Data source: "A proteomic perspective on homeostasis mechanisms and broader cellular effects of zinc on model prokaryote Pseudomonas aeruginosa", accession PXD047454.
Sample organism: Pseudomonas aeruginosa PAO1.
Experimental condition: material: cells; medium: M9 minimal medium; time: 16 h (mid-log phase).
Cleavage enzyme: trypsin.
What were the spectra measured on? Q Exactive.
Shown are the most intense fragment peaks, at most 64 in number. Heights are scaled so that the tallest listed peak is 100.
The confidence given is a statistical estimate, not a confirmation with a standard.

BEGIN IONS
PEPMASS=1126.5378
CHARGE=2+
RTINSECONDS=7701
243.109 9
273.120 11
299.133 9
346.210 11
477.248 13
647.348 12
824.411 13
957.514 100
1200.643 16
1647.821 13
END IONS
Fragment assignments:
346.21 y3
477.25 y4
647.35 y6
957.51 y9
1200.64 y12
273.12 b3
243.11 int. NGA
Proposed peptide: TNGAFDPTTM(ox)GSVPNVGLMAQK
ID confidence: good, 90%
Runners-up: none found
Mods: oxidation on M10
Calculated monoisotopic mass: 2251.0613 Da
Precursor error: -0.1 ppm
Intensity explained: 83%
From protein: Isocitrate dehydrogenase [NADP] (idh, Q9I0L4)
Observed mass: 2251.061 Da
Order not fixed by the main ion series: T1-G3, A4-M10, G11-V13, P14-V16, G17-L18, A20-K22